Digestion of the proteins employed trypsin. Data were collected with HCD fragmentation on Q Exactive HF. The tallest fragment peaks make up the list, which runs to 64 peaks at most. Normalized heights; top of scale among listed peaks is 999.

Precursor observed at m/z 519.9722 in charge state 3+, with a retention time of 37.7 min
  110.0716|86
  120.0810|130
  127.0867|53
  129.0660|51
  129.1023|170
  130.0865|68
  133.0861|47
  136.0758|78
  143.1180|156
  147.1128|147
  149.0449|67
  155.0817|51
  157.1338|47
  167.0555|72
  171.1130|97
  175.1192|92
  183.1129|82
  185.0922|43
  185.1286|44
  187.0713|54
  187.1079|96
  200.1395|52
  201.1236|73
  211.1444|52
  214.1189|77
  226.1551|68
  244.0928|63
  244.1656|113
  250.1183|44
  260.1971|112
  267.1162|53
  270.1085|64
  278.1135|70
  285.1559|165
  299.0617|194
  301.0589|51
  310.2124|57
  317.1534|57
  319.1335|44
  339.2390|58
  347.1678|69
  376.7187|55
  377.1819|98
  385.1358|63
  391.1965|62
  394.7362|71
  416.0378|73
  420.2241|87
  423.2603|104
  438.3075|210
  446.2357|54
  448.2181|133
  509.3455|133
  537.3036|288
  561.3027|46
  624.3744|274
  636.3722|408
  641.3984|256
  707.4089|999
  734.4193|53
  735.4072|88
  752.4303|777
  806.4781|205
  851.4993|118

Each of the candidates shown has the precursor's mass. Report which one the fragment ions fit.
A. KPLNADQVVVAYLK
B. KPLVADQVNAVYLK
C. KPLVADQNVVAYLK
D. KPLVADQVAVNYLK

Choice D (KPLVADQVAVNYLK). Matched fragment ions of the b and y series: 5 for A, 13 for B, 11 for C and 15 for D.

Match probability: 99%
Identified fragments: 129.1023 -> y1-18; 130.0865 -> y1-17; 136.0758 -> imm Y; 143.1180 -> internal VA-28; 147.1128 -> y1; 171.1130 -> internal VA; 187.0713 -> internal AD; 211.1444 -> b4-17(2+); 214.1189 -> internal VN; 226.1551 -> b2; 244.0928 -> internal DQ; 250.1183 -> internal NY-28; 260.1971 -> y2; 278.1135 -> internal NY; 285.1559 -> internal AVN; 310.2124 -> internal PLV; 339.2390 -> b3; 376.7187 -> b7(2+); 377.1819 -> internal VNY; 391.1965 -> internal NYL; 423.2603 -> y3; 438.3075 -> b4; 448.2181 -> internal AVNY; 509.3455 -> b5; 537.3036 -> y4; 624.3744 -> b6; 636.3722 -> y5; 707.4089 -> y6; 734.4193 -> b7-18; 735.4072 -> b7-17; 752.4303 -> b7; 806.4781 -> y7; 851.4993 -> b8